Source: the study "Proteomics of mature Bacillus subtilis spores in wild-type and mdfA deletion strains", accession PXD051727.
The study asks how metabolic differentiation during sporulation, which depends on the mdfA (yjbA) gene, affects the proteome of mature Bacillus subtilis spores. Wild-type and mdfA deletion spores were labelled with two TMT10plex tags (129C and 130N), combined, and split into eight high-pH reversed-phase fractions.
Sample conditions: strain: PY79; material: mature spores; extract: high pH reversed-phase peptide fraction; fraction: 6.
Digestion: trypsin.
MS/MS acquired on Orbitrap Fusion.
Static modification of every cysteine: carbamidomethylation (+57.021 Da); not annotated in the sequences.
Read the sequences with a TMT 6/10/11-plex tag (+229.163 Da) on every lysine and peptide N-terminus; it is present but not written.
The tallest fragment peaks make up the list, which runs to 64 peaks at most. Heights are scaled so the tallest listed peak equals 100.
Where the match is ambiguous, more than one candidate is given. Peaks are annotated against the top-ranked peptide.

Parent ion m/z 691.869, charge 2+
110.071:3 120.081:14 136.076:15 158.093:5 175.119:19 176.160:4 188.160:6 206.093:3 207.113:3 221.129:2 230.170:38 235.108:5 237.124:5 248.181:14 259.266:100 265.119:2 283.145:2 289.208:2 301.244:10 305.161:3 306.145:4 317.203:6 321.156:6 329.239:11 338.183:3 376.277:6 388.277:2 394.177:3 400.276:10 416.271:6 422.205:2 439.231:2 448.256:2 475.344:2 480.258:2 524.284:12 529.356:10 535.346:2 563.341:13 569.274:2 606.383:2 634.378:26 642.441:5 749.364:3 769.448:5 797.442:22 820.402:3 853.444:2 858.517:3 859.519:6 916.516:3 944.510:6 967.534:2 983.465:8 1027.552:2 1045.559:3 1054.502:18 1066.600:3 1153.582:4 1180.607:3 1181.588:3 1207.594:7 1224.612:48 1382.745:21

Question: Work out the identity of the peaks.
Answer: {"y1": 175.119, "y2": 338.183, "y3": 439.231, "y5": 749.364, "y6": 820.402, "y7": 983.465, "y8": 1054.502, "b1": 329.239, "b2": 400.276, "b3": 563.341, "b4": 634.378, "b5": 797.442, "b6": 944.510, "b7": 1045.559, "y1-17": 158.093, "y2-17": 321.156, "y3-17": 422.205, "y4-17": 569.274, "b7-18": 1027.552, "a1": 301.244, "a3": 535.346, "a4": 606.383, "a5": 769.448, "a6": 916.516, "int(AYA)": 306.145, "imm(F)": 120.081, "imm(Y)": 136.076, "intact tag": 230.170}

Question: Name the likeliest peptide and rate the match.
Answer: VAYAYFTYR
Confidence: 99%
Likely interfering peptide: SVLLTDTTFR, 2+, precursor 691.40. Ions: b2 416.271, y4 524.284, b3 529.356, b4 642.441, y7 853.444, b6 858.517